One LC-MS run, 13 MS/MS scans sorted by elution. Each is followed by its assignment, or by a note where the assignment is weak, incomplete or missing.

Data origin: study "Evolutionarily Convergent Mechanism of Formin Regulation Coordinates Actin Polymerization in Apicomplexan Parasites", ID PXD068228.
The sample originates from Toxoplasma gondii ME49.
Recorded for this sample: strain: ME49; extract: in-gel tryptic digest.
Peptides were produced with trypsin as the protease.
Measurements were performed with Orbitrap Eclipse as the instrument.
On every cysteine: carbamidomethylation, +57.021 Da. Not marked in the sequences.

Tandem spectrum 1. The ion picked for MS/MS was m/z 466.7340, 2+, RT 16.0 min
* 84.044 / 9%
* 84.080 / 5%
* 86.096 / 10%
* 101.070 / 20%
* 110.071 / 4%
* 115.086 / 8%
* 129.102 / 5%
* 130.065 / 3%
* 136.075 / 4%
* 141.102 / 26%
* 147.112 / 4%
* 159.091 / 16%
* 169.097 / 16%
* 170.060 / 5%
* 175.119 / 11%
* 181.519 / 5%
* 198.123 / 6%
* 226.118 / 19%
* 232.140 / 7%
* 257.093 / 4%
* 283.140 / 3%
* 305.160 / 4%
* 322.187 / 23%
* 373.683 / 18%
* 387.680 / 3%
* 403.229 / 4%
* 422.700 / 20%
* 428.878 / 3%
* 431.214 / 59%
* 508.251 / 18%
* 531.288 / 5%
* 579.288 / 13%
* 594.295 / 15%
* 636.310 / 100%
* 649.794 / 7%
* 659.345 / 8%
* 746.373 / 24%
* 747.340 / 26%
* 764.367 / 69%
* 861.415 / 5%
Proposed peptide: APQGAGEFR
ID confidence: near certain, 99%
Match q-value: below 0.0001
Protein match: RNA recognition motif-containing protein (TGME49_294710, A0A125YVJ3)
Order not fixed by the main ion series: G6-E7
Fragment ions:
| m/z | ion |
|---|---|
| 636.310 | y6 |
| 764.367 | y7 |
| 431.214 | y8²⁺ |
| 141.102 | a2 |
| 747.340 | y7-NH3 |
| 322.187 | y2 |
| 101.070 | imm(Q) |
| 422.700 | y8-NH3²⁺ |
| 226.118 | internal PQ |
| 508.251 | y4 |
| 373.683 | y7-H2O²⁺ |
| 169.097 | b2 |
| 579.288 | y5 |
| 175.119 | y1 |
| 84.044 | imm(E-H2O) |
| 198.123 | internal PQ-CO |
| 861.415 | y8 |
| 305.160 | y2-NH3 |
| 283.140 | internal PQG |

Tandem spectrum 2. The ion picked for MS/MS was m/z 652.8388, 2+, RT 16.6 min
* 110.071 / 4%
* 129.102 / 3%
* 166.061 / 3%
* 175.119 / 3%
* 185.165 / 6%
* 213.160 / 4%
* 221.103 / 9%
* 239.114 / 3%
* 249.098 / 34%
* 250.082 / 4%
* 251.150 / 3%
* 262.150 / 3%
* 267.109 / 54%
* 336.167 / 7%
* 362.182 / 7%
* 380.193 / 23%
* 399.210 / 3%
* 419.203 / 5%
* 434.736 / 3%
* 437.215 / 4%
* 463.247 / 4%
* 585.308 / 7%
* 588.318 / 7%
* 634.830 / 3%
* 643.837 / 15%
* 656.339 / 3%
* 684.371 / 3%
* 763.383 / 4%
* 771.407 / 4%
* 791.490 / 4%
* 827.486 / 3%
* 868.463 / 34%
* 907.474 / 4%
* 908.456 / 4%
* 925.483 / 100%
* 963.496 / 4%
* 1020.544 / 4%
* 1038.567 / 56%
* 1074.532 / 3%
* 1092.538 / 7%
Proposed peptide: EHIGPSVSVHSR
ID confidence: near certain, 99%
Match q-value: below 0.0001
Protein match: Myosin F (TGME49_278870, A0A125YRU2)
Order not fixed by the main ion series: S6-V7, S8-V9
Fragment ions:
| m/z | ion |
|---|---|
| 925.483 | y9 |
| 1038.567 | y10 |
| 267.109 | b2 |
| 249.098 | b2-H2O |
| 868.463 | y8 |
| 380.193 | b3 |
| 643.837 | p-H2O²⁺ |
| 585.308 | y5 |
| 588.318 | y11²⁺ |
| 362.182 | b3-H2O |
| 419.203 | b4-H2O |
| 908.456 | y9-NH3 |
| 110.071 | imm(H) |
| 771.407 | y7 |
| 463.247 | y9²⁺ |
| 437.215 | b4 |
| 907.474 | y9-H2O |
| 239.114 | a2 |
| 262.150 | y2 |
| 251.150 | internal HI |
| 434.736 | y8²⁺ |
| 175.119 | y1 |
| 399.210 | y3 |

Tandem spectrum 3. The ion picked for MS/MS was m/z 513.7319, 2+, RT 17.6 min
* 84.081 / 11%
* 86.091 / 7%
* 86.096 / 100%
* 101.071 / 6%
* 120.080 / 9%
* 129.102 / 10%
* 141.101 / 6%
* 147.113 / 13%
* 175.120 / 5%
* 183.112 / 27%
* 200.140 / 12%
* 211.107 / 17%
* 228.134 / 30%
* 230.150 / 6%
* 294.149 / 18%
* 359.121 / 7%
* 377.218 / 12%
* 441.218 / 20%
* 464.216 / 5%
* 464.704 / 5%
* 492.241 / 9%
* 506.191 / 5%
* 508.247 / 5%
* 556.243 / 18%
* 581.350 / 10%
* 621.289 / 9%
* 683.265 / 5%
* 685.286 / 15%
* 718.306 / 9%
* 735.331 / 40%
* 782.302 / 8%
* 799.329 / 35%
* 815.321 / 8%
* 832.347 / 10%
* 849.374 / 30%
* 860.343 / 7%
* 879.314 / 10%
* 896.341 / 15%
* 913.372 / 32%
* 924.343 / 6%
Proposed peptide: LNNEDFM[+15.9949]K
ID confidence: near certain, 99%
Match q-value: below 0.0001
Protein match: Alveolin domain containing intermediate filament IMC14 (ALV9, A0A125YGR4)
Order not fixed by the main ion series: none
Fragment ions:
| m/z | ion |
|---|---|
| 86.096 | imm(L/I) |
| 735.331 | y6-CH4SO |
| 799.329 | y6 |
| 913.372 | y7 |
| 228.134 | b2 |
| 849.374 | y7-CH4SO |
| 441.218 | y3 |
| 556.243 | y4 |
| 294.149 | y2 |
| 211.107 | b2-NH3 |
| 896.341 | y7-NH3 |
| 685.286 | y5 |
| 147.113 | y1 |
| 377.218 | y3-CH4SO |
| 200.140 | a2 |
| 84.081 | imm(K-NH3) |
| 129.102 | y1-H2O |
| 120.080 | imm(F) |
| 621.289 | y5-CH4SO |
| 492.241 | y4-CH4SO |
| 782.302 | y6-NH3 |
| 359.121 | internal NED |
| 230.150 | y2-CH4SO |
| 506.191 | internal NEDF |

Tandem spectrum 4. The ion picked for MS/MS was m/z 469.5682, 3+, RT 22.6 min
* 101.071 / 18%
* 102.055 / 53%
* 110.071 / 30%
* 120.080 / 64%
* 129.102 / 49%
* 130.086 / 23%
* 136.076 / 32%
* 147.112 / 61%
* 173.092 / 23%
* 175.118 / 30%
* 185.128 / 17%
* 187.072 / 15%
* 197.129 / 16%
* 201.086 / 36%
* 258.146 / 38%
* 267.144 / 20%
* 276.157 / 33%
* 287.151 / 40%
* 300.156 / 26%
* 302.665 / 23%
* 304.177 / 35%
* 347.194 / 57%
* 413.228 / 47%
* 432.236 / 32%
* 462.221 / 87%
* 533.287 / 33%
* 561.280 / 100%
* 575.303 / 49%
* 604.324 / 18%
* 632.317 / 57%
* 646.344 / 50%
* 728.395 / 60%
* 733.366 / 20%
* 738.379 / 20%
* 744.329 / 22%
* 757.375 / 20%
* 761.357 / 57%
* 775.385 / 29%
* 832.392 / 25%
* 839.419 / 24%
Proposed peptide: FRQEAEALDAEK
ID confidence: near certain, 99%
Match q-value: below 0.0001
Protein match: Kelch repeat and K+ channel tetramerisation domain containing protein (TGME49_262150, S8F4L7)
Order not fixed by the main ion series: F1-R2
Fragment ions:
| m/z | ion |
|---|---|
| 561.280 | b4 |
| 462.221 | y4 |
| 120.080 | imm(F) |
| 147.112 | y1 |
| 632.317 | b5 |
| 347.194 | y3 |
| 761.357 | b6 |
| 102.055 | imm(E) |
| 646.344 | y6 |
| 575.303 | y5 |
| 129.102 | y1-H2O |
| 287.151 | b2-NH3 |
| 258.146 | y2-H2O |
| 201.086 | internal EA |
| 304.177 | b2 |
| 276.157 | y2 |
| 533.287 | a4 |
| 432.236 | b3 |
| 775.385 | y7 |
| 300.156 | internal ALD |
| 832.392 | b7 |
| 130.086 | y1-NH3 |
| 173.092 | internal EA-CO |
| 744.329 | b6-NH3 |
| 757.375 | y7-H2O |
| 733.366 | a6 |
| 101.071 | imm(Q) |
| 604.324 | a5 |
| 185.128 | internal AL |
| 187.072 | internal DA |

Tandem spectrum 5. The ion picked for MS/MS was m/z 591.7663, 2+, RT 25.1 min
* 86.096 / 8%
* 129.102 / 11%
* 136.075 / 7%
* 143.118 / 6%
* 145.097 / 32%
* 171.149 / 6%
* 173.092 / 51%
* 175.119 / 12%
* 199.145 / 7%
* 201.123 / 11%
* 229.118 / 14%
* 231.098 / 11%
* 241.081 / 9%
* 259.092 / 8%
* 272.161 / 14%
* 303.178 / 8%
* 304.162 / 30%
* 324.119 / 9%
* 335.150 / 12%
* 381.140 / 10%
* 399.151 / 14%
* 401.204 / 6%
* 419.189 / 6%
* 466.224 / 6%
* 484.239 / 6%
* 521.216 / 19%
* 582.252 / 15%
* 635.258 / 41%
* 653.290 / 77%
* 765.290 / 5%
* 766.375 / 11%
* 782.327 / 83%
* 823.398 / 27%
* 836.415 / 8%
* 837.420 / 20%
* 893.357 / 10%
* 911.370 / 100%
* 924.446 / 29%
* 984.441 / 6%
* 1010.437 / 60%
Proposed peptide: TAVEFNGECR
ID confidence: near certain, 99%
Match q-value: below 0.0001
Protein match: Immune mapped protein 2 N-terminal domain-containing protein (TGME49_276930, A0A125YPT5)
Order not fixed by the main ion series: T1-A2, G7-E8
Fragment ions:
| m/z | ion |
|---|---|
| 911.370 | y7 |
| 782.327 | y6 |
| 1010.437 | y8 |
| 173.092 | b2 |
| 635.258 | y5 |
| 145.097 | a2 |
| 521.216 | y4 |
| 229.118 | internal VE |
| 272.161 | b3 |
| 175.119 | y1 |
| 335.150 | y2 |
| 201.123 | internal VE-CO |
| 893.357 | y7-H2O |
| 401.204 | b4 |

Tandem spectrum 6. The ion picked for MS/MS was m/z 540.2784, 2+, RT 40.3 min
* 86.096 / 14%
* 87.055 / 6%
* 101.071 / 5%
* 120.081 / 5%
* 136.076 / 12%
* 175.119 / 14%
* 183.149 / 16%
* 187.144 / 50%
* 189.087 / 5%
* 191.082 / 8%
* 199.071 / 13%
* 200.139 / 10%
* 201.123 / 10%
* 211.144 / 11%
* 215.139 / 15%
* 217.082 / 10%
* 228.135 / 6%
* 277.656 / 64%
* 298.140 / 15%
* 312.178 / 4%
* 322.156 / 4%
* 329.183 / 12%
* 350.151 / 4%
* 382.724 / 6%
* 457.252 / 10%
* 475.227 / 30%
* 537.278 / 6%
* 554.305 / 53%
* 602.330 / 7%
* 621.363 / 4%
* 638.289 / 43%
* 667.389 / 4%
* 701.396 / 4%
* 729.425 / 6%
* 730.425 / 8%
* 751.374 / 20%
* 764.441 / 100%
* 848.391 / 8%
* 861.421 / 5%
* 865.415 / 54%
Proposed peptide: TLNLYGAGDR
ID confidence: near certain, 99%
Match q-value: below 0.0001
Protein match: Peptidase c13 family protein (TGME49_252440, A0A125YT52)
Order not fixed by the main ion series: T1-L2, G6-D9
Fragment ions:
| m/z | ion |
|---|---|
| 865.415 | y8 |
| 187.144 | a2 |
| 638.289 | y6 |
| 475.227 | y5 |
| 751.374 | y7 |
| 215.139 | b2 |
| 86.096 | imm(L/I) |
| 175.119 | y1 |
| 136.076 | imm(Y) |
| 329.183 | b3 |
| 848.391 | y8-NH3 |
| 87.055 | imm(N) |

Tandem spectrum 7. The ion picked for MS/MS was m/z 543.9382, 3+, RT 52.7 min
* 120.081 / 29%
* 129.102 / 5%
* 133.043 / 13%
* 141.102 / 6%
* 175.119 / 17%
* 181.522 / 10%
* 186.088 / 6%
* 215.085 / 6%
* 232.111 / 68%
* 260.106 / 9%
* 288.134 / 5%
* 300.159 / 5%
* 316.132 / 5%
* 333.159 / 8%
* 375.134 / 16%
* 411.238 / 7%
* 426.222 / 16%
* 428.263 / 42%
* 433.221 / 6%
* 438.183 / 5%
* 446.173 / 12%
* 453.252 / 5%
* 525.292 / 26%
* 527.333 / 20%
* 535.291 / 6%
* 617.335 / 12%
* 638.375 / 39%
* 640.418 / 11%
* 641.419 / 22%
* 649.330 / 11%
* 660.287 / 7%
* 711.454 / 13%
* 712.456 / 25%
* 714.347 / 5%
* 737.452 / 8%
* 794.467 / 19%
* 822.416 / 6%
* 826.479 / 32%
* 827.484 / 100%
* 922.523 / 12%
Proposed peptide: QGFPMM[+15.9949]QGVLVNHR
ID confidence: likely, 80%
Competing matches: QGFPM[+15.9949]MQGVLVNHR (long shot, 15%)
The fragments leave the site open.
Protein match: Ribosomal protein RPS6 (TGRH88_009220, A0A7J6KCE7)
Fragment ions (first sequence):
| m/z | ion |
|---|---|
| 638.375 | y5 |
| 120.081 | imm(F) |
| 525.292 | y4 |
| 794.467 | y7 |
| 175.119 | y1 |
| 426.222 | y3 |
| 922.523 | y8 |
| 617.335 | y11-CH4SO²⁺ |
| 649.330 | y11²⁺ |
| 333.159 | b3 |
| 737.452 | y6 |
| 660.287 | internal PMM[+15.9949]QGV |
| 186.088 | b2 |
| 433.221 | y11³⁺ |
| 535.291 | y9²⁺ |
| 316.132 | b3-NH3 |
| 714.347 | y12-NH3²⁺ |
| 453.252 | y8-NH3²⁺ |
Likely interfering peptide: CVDALVPVGR/2 at m/z 543.29, with b2 260.106, b3 375.134, y4 428.263, b4 446.173, y5 527.333, y6 640.418, y7 711.454, y8 826.479

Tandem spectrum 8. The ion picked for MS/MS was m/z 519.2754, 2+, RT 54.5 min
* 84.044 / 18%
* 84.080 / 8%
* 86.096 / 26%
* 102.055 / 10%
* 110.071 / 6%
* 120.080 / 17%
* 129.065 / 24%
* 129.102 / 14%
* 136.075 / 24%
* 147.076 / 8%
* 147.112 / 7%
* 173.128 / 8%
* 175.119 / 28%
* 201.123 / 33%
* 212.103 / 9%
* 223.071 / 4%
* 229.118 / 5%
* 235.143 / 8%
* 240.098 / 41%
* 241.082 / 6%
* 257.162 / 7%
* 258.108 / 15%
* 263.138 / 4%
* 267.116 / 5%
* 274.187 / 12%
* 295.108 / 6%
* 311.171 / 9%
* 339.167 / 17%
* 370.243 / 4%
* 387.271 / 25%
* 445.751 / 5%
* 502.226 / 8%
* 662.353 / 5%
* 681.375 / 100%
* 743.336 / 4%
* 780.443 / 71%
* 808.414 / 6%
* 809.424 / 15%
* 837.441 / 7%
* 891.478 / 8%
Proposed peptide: EQVYMLVR
ID confidence: near certain, 99%
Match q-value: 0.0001
Protein match: Pyrroline-5-carboxylate reductase (TGME49_236070, S8ETF2)
Order not fixed by the main ion series: E1-Q2, Y4-M5
Fragment ions:
| m/z | ion |
|---|---|
| 681.375 | y5 |
| 780.443 | y6 |
| 240.098 | b2-H2O |
| 175.119 | y1 |
| 86.096 | imm(L/I) |
| 387.271 | y3 |
| 136.075 | imm(Y) |
| 84.044 | imm(E-H2O) |
| 339.167 | b3-H2O |
| 258.108 | b2 |
| 274.187 | y2 |
| 102.055 | a1 |
| 502.226 | b4-H2O |
| 235.143 | internal VY-CO |
| 891.478 | y7-NH3 |
| 257.162 | y2-NH3 |
| 241.082 | b2-NH3 |
| 295.108 | internal YM |
| 267.116 | internal YM-CO |
| 370.243 | y3-NH3 |
| 263.138 | internal VY |

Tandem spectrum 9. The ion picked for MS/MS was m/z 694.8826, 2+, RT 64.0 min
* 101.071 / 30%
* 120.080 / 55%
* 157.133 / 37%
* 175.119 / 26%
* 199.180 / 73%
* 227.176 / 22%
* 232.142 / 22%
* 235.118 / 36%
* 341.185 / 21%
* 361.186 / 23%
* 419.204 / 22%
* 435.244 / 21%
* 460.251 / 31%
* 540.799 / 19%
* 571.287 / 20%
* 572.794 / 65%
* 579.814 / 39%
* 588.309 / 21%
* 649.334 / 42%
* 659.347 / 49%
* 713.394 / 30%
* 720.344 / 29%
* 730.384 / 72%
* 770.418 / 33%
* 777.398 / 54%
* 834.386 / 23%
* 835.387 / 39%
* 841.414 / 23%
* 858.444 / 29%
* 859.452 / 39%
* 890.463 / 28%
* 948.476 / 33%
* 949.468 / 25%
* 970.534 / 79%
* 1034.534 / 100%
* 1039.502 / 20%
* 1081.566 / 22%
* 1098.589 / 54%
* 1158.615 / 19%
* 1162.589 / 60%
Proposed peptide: LIQGSLQDVM[+15.9949]IR
ID confidence: near certain, 99%
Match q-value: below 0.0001
Protein match: Uncharacterized protein (TGME49_231410, A0A125YYF7)
Order not fixed by the main ion series: G4-L6, D8-V9, M10-I11
Fragment ions:
| m/z | ion |
|---|---|
| 1034.534 | y9 |
| 970.534 | y9-CH4SO |
| 199.180 | a2 |
| 572.794 | y10-H2O²⁺ |
| 1162.589 | y10 |
| 1098.589 | y10-CH4SO |
| 777.398 | y6 |
| 649.334 | y5 |
| 713.394 | y6-CH4SO |
| 101.071 | imm(Q) |
| 175.119 | y1 |
| 227.176 | b2 |
| 435.244 | y3 |
Likely interfering peptide: LAPSPHPTQFFQAAQVEGR/3 at m/z 694.35, with y2 232.142, y3 361.186, y4 460.251, y5 588.309, y6 659.347, y7 730.384, y8 858.444

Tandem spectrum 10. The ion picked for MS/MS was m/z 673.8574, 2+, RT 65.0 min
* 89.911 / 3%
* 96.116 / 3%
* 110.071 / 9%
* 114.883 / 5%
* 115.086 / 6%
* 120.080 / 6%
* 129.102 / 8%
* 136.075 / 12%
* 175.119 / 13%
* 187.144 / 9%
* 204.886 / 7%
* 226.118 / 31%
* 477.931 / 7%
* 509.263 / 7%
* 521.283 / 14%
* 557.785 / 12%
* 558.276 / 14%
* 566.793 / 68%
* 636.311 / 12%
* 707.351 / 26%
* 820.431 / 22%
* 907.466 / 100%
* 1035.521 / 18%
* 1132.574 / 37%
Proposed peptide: LTPQSLADFQAR
ID confidence: near certain, 99%
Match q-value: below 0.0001
Protein match: Phosphodiesterase (TGME49_202540, S8F656)
Order not fixed by the main ion series: L1-T2, F9-A11
Fragment ions:
| m/z | ion |
|---|---|
| 907.466 | y8 |
| 566.793 | y10²⁺ |
| 1132.574 | y10 |
| 226.118 | internal PQ |
| 707.351 | y6 |
| 820.431 | y7 |
| 1035.521 | y9 |
| 521.283 | y4 |
| 558.276 | y10-NH3²⁺ |
| 175.119 | y1 |
| 636.311 | y5 |
| 557.785 | y10-H2O²⁺ |
| 187.144 | a2 |
| 120.080 | imm(F) |

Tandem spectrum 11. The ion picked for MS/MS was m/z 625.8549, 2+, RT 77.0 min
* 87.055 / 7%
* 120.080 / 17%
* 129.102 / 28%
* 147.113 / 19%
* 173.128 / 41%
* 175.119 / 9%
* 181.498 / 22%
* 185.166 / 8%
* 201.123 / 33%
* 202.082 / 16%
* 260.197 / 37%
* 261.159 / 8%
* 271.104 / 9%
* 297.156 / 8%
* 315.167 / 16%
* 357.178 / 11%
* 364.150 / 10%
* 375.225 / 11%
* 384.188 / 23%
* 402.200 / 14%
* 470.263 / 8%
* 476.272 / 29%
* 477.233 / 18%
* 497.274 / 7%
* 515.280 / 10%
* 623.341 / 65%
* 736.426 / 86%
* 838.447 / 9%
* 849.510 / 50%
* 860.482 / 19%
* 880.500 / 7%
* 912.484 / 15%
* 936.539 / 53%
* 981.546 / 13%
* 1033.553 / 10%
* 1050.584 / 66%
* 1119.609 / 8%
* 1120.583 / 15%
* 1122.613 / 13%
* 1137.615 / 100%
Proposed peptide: ISNSLLFTDIK
ID confidence: near certain, 99%
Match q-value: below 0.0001
Protein match: Translation initiation factor eIF2B subunit epsilon (TGME49_274190, A0A125YWB2)
Order not fixed by the main ion series: none
Fragment ions:
| m/z | ion |
|---|---|
| 1137.615 | y10 |
| 736.426 | y6 |
| 1050.584 | y9 |
| 623.341 | y5 |
| 936.539 | y8 |
| 849.510 | y7 |
| 173.128 | a2 |
| 260.197 | y2 |
| 201.123 | b2 |
| 476.272 | y4 |
| 129.102 | y1-H2O |
| 384.188 | b4-H2O |
| 147.113 | y1 |
| 477.233 | internal LFTD |
| 120.080 | imm(F) |
| 315.167 | b3 |
| 202.082 | internal SN |
| 1120.583 | y10-NH3 |
| 402.200 | b4 |
| 375.225 | y3 |
| 364.150 | internal FTD |
| 1033.553 | y9-NH3 |
| 515.280 | b5 |
| 1119.609 | y10-H2O |
| 297.156 | b3-H2O |
| 261.159 | internal LF |
| 497.274 | b5-H2O |
| 87.055 | imm(N) |

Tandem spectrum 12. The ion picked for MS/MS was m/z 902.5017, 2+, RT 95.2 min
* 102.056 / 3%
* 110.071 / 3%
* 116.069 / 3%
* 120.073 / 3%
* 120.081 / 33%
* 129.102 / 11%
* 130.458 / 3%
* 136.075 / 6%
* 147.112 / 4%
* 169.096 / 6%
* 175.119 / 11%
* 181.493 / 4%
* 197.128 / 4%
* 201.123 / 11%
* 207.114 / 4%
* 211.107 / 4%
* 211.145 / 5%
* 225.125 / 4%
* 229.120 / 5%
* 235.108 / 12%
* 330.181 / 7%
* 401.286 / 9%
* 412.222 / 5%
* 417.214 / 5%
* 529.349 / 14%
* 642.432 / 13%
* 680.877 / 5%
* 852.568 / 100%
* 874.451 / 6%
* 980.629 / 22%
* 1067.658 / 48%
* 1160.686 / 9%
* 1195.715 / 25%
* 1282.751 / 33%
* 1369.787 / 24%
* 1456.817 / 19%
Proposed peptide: LSFSSSQSQPLLQILR
ID confidence: near certain, 99%
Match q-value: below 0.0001
Protein match: XRN 5'-3' exonuclease N-terminus protein (TGME49_242830, A0A125YXQ5)
Order not fixed by the main ion series: L1-S2, P10-L11
Fragment ions:
| m/z | ion |
|---|---|
| 852.568 | y7 |
| 1067.658 | y9 |
| 120.081 | imm(F) |
| 1282.751 | y11 |
| 1195.715 | y10 |
| 1369.787 | y12 |
| 980.629 | y8 |
| 1456.817 | y13 |
| 529.349 | y4 |
| 642.432 | y5 |
| 235.108 | internal SF |
| 201.123 | b2 |
| 175.119 | y1 |
| 401.286 | y3 |
| 330.181 | b3-H2O |
| 211.145 | internal PL |
| 417.214 | b4-H2O |
| 207.114 | internal SF-CO |

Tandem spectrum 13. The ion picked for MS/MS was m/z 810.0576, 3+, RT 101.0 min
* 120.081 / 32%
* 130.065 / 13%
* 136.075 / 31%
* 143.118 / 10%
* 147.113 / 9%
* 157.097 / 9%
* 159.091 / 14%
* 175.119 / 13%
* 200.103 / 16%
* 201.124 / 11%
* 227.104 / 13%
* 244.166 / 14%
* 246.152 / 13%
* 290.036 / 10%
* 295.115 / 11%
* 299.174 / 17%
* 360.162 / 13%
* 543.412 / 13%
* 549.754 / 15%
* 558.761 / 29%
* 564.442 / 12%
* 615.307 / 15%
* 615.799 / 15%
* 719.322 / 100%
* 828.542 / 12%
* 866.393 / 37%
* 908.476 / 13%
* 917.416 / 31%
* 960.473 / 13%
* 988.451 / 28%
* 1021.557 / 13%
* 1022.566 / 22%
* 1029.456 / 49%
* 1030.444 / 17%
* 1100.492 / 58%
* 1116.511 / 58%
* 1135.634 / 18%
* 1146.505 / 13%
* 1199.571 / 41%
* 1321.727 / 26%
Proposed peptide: SSGERDWVAQIVAYFPGSDSEK
ID confidence: very likely, 90%
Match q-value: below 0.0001
Protein match: Transcription factor s-ii (Tfiis), central domain-containing protein (TGME49_224660, S8GEU8)
Order not fixed by the main ion series: S1-V8, P16-E21
Fragment ions:
| m/z | ion |
|---|---|
| 719.322 | y7 |
| 1116.511 | b10 |
| 1100.492 | y10 |
| 1029.456 | y9 |
| 1199.571 | y11 |
| 866.393 | y8 |
| 120.081 | imm(F) |
| 136.075 | imm(Y) |
| 917.416 | b8 |
| 558.761 | b10²⁺ |
| 988.451 | b9 |
| 299.174 | internal VAQ |
| 200.103 | internal AQ |
| 549.754 | b10-H2O²⁺ |
| 615.307 | b11²⁺ |
| 159.091 | imm(W) |
| 360.162 | y7²⁺ |
| 147.113 | y1 |